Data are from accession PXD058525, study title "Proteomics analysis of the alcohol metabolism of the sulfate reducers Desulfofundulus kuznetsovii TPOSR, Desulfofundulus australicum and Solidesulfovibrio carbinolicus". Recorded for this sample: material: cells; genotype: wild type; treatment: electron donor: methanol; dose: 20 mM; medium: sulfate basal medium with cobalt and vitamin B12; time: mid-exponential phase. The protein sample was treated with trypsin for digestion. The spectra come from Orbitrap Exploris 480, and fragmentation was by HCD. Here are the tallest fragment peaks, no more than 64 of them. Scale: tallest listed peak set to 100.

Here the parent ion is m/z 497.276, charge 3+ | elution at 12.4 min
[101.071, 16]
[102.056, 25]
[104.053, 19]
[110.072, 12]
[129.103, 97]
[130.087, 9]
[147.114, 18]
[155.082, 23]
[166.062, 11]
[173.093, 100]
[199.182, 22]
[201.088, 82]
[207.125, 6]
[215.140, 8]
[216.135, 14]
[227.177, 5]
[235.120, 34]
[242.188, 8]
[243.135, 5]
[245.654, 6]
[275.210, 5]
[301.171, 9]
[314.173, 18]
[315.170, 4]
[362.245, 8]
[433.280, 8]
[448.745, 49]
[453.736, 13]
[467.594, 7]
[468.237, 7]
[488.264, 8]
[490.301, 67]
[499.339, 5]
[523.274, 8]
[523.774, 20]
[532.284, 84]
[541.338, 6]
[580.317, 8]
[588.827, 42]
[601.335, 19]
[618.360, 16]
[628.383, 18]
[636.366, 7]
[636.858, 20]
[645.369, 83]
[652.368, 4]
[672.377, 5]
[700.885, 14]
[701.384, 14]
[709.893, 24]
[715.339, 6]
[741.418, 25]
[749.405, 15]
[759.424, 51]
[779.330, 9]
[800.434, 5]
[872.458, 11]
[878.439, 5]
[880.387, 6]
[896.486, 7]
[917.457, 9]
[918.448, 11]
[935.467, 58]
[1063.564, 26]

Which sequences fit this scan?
{"AELIKGEMQGASKK": 0.99}

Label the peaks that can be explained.
y1: 147.114
y2: 275.210
y3: 362.245
y4: 433.280
y5: 490.301
y5²⁺: 245.654
y6: 618.360
y7: 749.405
y8: 878.439
y9: 935.467
y9²⁺: 468.237
y10: 1063.564
y10²⁺: 532.284
y11²⁺: 588.827
y12²⁺: 645.369
y13²⁺: 709.893
b2: 201.088
b3: 314.173
b7: 741.418
b8: 872.458
y1-H2O: 129.103
y1-NH3: 130.087
y6-NH3: 601.335
y6-NH3²⁺: 301.171
y9-H2O: 917.457
y9-NH3: 918.448
y10-H2O²⁺: 523.274
y10-NH3²⁺: 523.774
y11-NH3²⁺: 580.317
y12-H2O²⁺: 636.366
y12-NH3²⁺: 636.858
y13-H2O²⁺: 700.885
y13-NH3²⁺: 701.384
a2: 173.093
LI-CO internal: 199.182
EL-CO internal: 215.140
SK internal: 216.135
LI internal: 227.177
IK internal: 242.188
EL internal: 243.135
KGE internal: 315.170
Q immonium: 101.071
E immonium: 102.056
M immonium: 104.053